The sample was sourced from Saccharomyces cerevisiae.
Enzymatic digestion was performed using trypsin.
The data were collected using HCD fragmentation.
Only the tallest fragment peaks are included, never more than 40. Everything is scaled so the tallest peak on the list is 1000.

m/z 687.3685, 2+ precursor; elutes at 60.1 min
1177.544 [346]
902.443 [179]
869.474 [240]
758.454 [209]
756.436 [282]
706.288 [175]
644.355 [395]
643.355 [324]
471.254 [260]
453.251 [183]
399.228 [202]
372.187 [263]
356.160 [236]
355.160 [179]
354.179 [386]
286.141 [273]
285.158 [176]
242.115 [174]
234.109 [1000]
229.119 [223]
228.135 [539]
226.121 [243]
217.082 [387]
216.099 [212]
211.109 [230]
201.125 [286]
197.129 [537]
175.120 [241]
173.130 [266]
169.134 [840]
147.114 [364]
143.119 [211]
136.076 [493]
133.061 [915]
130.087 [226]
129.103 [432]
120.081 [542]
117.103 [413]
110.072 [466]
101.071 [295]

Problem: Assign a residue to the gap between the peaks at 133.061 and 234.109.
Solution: Spacing 101.048 -> threonine (T), residue mass 101.048.

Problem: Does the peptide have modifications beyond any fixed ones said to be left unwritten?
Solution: None to report.

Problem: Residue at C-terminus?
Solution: N, asparagine.

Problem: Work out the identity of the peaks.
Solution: y1 +N 133.061, y2 +T 234.109, b2 +VQ 228.135, b3 +G 285.158, b4 +S 372.187, b5 +V 471.254, b9 869.474, y2-H2O 216.099, y2-NH3 217.082, b2-NH3 211.109, b4-H2O 354.179, b4-NH3 355.160, b5-H2O 453.251, int(GID) 286.141, int(IGID) 399.228, immonium Q 101.071

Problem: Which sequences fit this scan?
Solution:
1) VQGSVIGIDLGTTN (99%)

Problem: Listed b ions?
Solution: b2, b3, b4, b5 and b9.

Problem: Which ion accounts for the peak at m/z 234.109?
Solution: Assignment for m/z 234.109: y2, i.e. the last 2 residues (TN), charge 1+.

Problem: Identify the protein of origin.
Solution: Import motor subunit, mitochondrial (SSC1, P0CS90), residues 28 to 41.

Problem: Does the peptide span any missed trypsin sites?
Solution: No.